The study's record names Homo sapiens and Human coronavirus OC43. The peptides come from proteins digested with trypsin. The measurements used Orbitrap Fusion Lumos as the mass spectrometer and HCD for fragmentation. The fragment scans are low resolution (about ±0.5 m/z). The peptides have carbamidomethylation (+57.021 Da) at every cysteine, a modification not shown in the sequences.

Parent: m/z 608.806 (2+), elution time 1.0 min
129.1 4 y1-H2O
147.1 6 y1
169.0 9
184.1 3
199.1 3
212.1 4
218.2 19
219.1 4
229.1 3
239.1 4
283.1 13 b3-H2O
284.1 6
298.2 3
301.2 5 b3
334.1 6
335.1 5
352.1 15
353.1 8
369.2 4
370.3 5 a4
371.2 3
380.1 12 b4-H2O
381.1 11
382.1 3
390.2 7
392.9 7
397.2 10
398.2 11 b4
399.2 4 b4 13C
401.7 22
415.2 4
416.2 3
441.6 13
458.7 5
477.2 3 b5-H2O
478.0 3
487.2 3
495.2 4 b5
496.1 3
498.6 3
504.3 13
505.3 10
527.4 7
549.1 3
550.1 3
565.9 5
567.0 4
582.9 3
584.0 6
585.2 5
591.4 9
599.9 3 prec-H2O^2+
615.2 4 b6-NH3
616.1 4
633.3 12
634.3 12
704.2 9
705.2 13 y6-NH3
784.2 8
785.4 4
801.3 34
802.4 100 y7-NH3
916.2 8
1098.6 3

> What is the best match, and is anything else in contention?
ENGPPHSHTLK
Reliability: 98%

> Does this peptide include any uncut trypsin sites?
It has none.

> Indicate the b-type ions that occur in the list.
b3, b4 and b5.

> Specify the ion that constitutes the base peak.
What appears at m/z 802.4 is y7-NH3, namely the last 7 residues (PHSHTLK), charge 1+ after loss of ammonia.